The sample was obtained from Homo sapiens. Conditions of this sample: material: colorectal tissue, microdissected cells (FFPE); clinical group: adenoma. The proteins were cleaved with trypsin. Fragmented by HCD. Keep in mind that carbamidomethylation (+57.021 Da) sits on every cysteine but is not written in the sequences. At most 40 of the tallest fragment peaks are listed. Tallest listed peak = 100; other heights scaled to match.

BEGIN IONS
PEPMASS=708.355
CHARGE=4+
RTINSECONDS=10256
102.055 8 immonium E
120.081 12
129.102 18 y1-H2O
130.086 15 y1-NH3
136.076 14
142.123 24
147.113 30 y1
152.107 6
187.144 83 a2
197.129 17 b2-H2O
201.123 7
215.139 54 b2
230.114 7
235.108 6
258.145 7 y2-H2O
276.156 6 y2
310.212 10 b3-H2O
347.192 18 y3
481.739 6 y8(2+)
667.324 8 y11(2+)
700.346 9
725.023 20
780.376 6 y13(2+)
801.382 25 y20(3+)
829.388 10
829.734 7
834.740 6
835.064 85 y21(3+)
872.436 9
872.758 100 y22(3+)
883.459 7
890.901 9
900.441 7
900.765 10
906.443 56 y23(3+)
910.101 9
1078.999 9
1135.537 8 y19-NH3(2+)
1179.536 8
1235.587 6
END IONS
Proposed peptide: ITITN[Deamidated]DQNRLTPEEIERMVNDAEK (confidence 30%); ITITNDQN[Deamidated]RLTPEEIERMVNDAEK (confidence 30%); ITITNDQ[Deamidated]NRLTPEEIERMVNDAEK (confidence 15%); ITITNDQNRLTPEEIERMVNDAEK picked at isotope +1 (confidence 15%)